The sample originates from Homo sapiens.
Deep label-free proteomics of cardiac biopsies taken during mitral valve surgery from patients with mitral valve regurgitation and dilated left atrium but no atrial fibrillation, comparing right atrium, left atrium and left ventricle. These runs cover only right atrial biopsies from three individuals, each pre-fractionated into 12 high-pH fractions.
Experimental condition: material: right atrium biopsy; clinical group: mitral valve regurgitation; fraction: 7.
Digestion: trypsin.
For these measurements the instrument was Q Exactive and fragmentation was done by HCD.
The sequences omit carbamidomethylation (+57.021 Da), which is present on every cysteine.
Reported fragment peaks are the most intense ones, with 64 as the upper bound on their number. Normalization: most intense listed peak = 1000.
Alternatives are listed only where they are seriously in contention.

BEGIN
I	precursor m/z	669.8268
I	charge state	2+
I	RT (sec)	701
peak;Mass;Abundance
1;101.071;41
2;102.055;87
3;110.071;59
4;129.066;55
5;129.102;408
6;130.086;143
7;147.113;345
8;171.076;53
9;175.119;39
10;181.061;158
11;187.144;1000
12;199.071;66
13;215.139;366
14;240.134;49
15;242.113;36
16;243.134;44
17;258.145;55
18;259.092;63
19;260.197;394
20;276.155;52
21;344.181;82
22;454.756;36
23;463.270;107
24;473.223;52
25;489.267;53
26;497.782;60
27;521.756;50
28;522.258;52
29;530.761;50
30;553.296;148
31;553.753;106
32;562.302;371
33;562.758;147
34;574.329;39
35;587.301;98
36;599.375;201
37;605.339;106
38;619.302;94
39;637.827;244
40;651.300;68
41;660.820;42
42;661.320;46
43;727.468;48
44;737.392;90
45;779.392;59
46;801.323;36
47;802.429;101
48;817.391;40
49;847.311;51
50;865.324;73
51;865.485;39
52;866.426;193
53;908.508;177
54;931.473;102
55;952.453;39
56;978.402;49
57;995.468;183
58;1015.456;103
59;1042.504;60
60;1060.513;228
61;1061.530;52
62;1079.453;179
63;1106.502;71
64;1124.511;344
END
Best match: TLEESKEM(+15.99)DIK, 0.99
Molecular formula: C55H95N13O23S
Theoretical neutral mass: 1337.6384 Da
Backbone bonds with an ion: 9 of 10
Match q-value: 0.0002
Protein's organism: Homo sapiens
Residues whose order the peaks leave open: M8-D9
What each peak is: 147.113 (y(1)), 260.197 (y(2)), 522.258 (y(4)), 651.300 (y(5)), 779.392 (y(6)), 866.426 (y(7)), 995.468 (y(8)), 1124.511 (y(9)), 562.758 (y(9)(2+)), 619.302 (y(10)(2+)), 215.139 (b(2)), 344.181 (b(3)), 473.223 (b(4)), 817.391 (b(7)), 1079.453 (b(9)), 129.102 (y(1)-18), 130.086 (y(1)-17), 587.301 (y(5)-64), 802.429 (y(7)-64), 931.473 (y(8)-64), 1060.513 (y(9)-64), 1106.502 (y(9)-18), 530.761 (y(9)-64(2+)), 553.753 (y(9)-18(2+)), 1015.456 (b(9)-64), 187.144 (a(2)), 637.827 (precursor-64(2+)), 660.820 (precursor-18(2+)), 240.134 (int. KE-18), 243.134 (int. LE), 258.145 (int. KE), 259.092 (int. EE), 102.055 (imm E), 661.320 (precursor-18(2+) M+1)